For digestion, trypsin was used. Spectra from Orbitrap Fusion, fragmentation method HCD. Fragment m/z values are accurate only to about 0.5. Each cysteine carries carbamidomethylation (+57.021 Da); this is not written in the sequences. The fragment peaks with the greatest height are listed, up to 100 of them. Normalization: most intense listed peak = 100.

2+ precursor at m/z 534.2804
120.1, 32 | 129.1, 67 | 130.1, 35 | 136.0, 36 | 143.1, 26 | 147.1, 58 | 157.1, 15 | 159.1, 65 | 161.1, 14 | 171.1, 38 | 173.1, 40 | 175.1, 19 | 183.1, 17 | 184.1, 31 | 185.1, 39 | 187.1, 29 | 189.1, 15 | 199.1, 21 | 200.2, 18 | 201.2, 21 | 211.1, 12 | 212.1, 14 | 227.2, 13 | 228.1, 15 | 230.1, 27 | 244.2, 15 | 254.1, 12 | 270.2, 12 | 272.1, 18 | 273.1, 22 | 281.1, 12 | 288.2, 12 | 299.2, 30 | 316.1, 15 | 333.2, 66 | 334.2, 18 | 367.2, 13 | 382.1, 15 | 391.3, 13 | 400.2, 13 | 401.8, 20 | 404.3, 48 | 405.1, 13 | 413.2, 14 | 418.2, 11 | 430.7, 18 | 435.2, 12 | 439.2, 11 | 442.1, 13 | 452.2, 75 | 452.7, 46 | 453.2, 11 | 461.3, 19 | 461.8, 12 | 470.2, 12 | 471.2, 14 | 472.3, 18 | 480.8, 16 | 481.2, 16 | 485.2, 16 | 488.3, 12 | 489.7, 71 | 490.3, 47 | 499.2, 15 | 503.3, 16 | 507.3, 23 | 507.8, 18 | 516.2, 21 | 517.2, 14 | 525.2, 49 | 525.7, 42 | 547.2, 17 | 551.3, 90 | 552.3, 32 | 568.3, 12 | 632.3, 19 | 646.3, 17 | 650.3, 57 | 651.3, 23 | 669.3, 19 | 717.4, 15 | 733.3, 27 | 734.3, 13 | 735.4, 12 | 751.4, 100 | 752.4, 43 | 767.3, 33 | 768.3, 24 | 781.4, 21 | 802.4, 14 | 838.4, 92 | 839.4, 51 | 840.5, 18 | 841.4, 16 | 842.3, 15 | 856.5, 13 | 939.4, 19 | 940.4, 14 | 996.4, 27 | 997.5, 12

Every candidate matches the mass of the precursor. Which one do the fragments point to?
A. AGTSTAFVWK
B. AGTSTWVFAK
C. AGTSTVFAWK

C
The counts of b and y ions that match are 13 for A, 11 for B and 16 for C.

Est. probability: 0.99
What each peak is:
147.1  y1
333.2  y2
404.3  y3
551.3  y4
650.3  y5
751.4  y6
838.4  y7
939.4  y8
470.2  y8^2+
996.4  y9
129.1  b2
230.1  b3
418.2  b5
316.1  y2-NH3
212.1  b3-H2O
299.2  b4-H2O
400.2  b5-H2O
499.2  b6-H2O
646.3  b7-H2O
717.4  b8-H2O
525.2  parent-H2O^2+
120.1  immonium F
159.1  immonium W
405.1  y3 M+1
552.3  y4 M+1
651.3  y5 M+1
752.4  y6 M+1
839.4  y7 M+1
940.4  y8 M+1
997.5  y9 M+1